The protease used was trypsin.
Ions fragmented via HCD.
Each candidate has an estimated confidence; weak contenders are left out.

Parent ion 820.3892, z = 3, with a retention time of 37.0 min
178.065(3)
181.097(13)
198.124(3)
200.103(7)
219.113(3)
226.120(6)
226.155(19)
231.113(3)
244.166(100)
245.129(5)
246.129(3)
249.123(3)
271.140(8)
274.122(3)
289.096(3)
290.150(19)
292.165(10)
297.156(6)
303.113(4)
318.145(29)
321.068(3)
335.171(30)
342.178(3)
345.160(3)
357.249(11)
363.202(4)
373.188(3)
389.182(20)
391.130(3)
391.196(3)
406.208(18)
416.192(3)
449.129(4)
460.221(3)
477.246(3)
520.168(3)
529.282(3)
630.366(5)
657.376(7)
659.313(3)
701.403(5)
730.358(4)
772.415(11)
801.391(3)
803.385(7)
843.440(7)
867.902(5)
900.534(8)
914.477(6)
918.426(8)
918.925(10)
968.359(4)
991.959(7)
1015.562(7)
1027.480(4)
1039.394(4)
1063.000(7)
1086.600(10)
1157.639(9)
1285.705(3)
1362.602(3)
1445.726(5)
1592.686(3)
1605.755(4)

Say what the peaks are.
244.166 = y2, 357.249 = y3, 630.366 = y5, 701.403 = y6, 900.534 = y8, 1015.562 = y9, 1086.600 = y10, 1157.639 = y11, 1285.705 = y12, 1445.726 = y13, 1605.755 = y14, 803.385 = y14++, 867.902 = y15++, 918.426 = y16++, 991.959 = y17++, 1027.480 = y18++, 1063.000 = y19++, 335.171 = b2, 406.208 = b3, 477.246 = b4, 226.155 = y2-H2O, 318.145 = b2-NH3, 389.182 = b3-NH3, 460.221 = b4-NH3, 200.103 = internal QA, 219.113 = internal AF, 231.113 = internal FT-H2O, 246.129 = internal C[+57.0215]L-CO, 249.123 = internal FT, 271.140 = internal QAA, 274.122 = internal C[+57.0215]L, 289.096 = internal C[+57.0215]Q, 290.150 = internal AAF, 303.113 = internal AAC[+57.0215], 321.068 = internal C[+57.0215]C[+57.0215], 345.160 = internal AC[+57.0215]L, 391.130 = internal TEC[+57.0215], 391.196 = internal AAFT, 449.129 = internal C[+57.0215]C[+57.0215]Q, 520.168 = internal C[+57.0215]C[+57.0215]QA, 918.925 = y16++ isotope

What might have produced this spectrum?
[+43.0058]-YKAAFTEC[+57.0215]C[+57.0215]QAADKAAC[+57.0215]LLPK (99%)